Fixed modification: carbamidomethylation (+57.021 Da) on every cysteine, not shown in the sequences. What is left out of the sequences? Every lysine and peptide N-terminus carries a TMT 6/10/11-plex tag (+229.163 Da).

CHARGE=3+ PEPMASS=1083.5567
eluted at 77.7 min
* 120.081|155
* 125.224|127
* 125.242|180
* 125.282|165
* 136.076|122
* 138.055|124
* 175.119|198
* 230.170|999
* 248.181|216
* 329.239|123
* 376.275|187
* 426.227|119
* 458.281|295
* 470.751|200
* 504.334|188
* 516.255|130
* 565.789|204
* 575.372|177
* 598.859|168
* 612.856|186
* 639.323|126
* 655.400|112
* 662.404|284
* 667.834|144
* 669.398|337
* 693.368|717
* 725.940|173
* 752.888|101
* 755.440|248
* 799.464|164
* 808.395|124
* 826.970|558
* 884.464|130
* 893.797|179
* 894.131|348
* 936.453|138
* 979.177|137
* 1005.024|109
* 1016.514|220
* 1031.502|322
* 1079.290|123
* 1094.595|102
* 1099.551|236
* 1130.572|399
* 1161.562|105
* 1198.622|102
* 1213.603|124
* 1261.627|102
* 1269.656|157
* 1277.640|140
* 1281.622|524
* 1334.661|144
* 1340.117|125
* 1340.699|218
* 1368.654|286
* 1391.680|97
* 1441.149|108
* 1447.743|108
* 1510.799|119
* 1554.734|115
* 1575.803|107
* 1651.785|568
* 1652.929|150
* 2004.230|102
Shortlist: {"VEPGSTCAVFGLGAVGLAAVM[Oxidation]GCHSAGAK": "very strong"}
Precursor mass error: -2.3 ppm
Share of listed intensity explained: 36%
Backbone bonds with an ion: 14 of 28
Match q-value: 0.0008
Protein: Alcohol dehydrogenase 8b (LOC115543782, A0A8C5CKV0)
Location: 236-264
Order not shown by the fragments: P3-A8, G13-A14, V15-M21, G22-C23, G27-A28
Marked peaks:
y1	376.275
y3	504.334
y4	575.372
y5	662.404
y6	799.464
y8	1016.514
b1	329.239
b2	458.281
b8	1031.502
b9	1130.572
b10	1277.640
b11	1334.661
b12	1447.743
b14	1575.803
y9-CH4SO	1099.551
y10-CH4SO	1198.622
y11-CH4SO	1269.656
y12-CH4SO	1340.699
y14-CH4SO	1510.799
Imm-F	120.081
tag ion	230.170

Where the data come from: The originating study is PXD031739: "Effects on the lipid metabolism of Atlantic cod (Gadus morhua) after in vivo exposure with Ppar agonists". The sample was prepared from Gadus morhua. Juvenile male Atlantic cod were injected with the Ppar agonists WY-14,643 or GW501516 at low and high dose, or with solvent control. Liver proteomics with TMT 10-plex labelling was used to study effects on lipid metabolism. Protein cleavage by trypsin. MS instrument: Q Exactive | fragmentation: HCD.